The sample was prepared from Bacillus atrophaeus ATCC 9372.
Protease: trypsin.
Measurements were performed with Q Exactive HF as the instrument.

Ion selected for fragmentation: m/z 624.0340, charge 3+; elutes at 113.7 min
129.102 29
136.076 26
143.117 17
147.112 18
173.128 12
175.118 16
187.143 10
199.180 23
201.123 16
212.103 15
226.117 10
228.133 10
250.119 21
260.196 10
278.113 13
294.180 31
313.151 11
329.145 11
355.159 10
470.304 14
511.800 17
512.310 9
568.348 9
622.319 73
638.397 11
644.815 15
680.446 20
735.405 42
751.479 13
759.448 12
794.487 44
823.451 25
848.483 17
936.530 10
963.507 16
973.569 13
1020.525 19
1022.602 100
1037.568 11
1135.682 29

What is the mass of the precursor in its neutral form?
The calculation (m/z − 1.00728) × 3 returns 1869.080 Da.

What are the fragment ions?
y1-H2O 129.102
y1 147.112
a2 173.128
b2 201.123
internal LN 228.133
y2 294.180
internal GAAE 329.145
b4 470.304
b9++ 511.800
b10++ 568.348
y6 622.319
b6 680.446
y7 735.405
b7 794.487
y8 848.483
y9 963.507
b9 1022.602
b10 1135.682

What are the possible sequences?
1) TVRLPLNLDLLGAAEFK: 0.99

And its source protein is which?
YuaB (BATR1942_13355, A0ABM5M073), residues 112 to 128.

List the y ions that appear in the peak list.
y1, y2, y6, y7, y8 and y9.